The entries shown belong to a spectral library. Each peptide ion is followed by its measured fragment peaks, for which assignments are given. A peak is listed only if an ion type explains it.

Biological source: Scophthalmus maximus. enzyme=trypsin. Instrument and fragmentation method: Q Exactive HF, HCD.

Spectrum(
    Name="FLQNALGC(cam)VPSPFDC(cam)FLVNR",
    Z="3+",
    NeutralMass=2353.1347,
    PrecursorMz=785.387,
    data={120.081: (49, "imm F"), 133.043: (13, "imm C(cam)"), 157.097: (18, "internal PS-CO"), 175.120: (11, "y1"), 185.092: (20, "internal PS"), 217.134: (16, "internal PF-CO"), 218.060: (9, "internal GC(cam)"), 233.165: (17, "a2"), 243.109: (9, "internal QN"), 245.129: (9, "internal PF"), 261.161: (10, "b2"), 289.162: (18, "y2"), 388.231: (16, "y3"), 389.222: (9, "b3"), 501.315: (12, "y4"), 574.300: (26, "b5"), 584.284: (100, "y9++"), 648.387: (15, "y5"), 676.329: (43, "y11++"), 687.385: (13, "b6"), 725.864: (11, "y12++"), 727.381: (8, "b7-NH3"), 744.406: (9, "b7"), 808.415: (34, "y6"), 887.413: (13, "b8-NH3"), 904.437: (15, "b8"), 923.443: (40, "y7"), 986.488: (10, "b9-NH3"), 1003.512: (13, "b9"), 1070.509: (24, "y8"), 1167.563: (65, "y9"), 1254.593: (23, "y10"), 1333.651: (11, "y11-H2O"), 1334.644: (11, "y11-H2O 13C"), 1351.651: (83, "y11")}
)
Match probability: 0.99

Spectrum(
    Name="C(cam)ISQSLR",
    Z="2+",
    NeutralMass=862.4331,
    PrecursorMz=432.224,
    data={133.043: (11, "a1"), 175.119: (11, "y1"), 183.113: (6, "internal IS-H2O"), 201.125: (8, "internal IS"), 246.127: (77, "a2"), 274.122: (7, "b2"), 375.237: (8, "y3"), 423.221: (11, "p-H2O++"), 503.296: (9, "y4"), 573.301: (5, "y5-NH3"), 590.325: (100, "y5"), 703.409: (7, "y6")}
)
Match probability: 0.99

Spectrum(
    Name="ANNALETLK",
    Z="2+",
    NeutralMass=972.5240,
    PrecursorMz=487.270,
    data={129.102: (38, "y1-H2O"), 130.086: (22, "y1-NH3"), 147.112: (36, "y1"), 158.092: (23, "a2"), 169.061: (33, "b2-NH3"), 186.087: (100, "b2"), 260.196: (17, "y2"), 361.246: (17, "y3"), 490.286: (25, "y4"), 603.372: (34, "y5"), 674.412: (31, "y6"), 788.449: (64, "y7")}
)
Match probability: 0.99

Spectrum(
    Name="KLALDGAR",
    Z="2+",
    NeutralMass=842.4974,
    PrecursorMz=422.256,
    data={175.119: (29, "y1"), 242.187: (7, "b2"), 303.177: (26, "y3"), 418.208: (8, "y4"), 531.289: (18, "y5"), 602.325: (100, "y6"), 715.410: (66, "y7")}
)
Match probability: 0.99

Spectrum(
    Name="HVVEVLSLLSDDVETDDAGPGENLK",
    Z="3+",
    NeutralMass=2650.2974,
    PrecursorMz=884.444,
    data={110.071: (17, "imm H"), 129.102: (25, "y1-H2O"), 147.113: (26, "y1"), 201.123: (17, "internal LS"), 237.135: (17, "b2"), 318.096: (15, "internal SDD"), 374.239: (19, "y3"), 430.255: (34, "b8-H2O++"), 431.179: (18, "internal LSDD"), 495.804: (24, "b9++"), 539.316: (17, "b10++"), 564.317: (25, "b5"), 657.361: (54, "y6"), 677.400: (50, "b6"), 714.377: (100, "y7"), 746.423: (46, "b7-H2O"), 764.440: (39, "b7"), 785.420: (39, "y8"), 859.509: (59, "b8-H2O"), 877.514: (56, "b8"), 900.445: (32, "y9"), 990.606: (47, "b9"), 1015.466: (43, "y10"), 1116.523: (80, "y11"), 1227.552: (22, "y12-H2O"), 1245.557: (66, "y12"), 1307.690: (41, "b12"), 1406.766: (18, "b13")}
)
Match probability: 0.99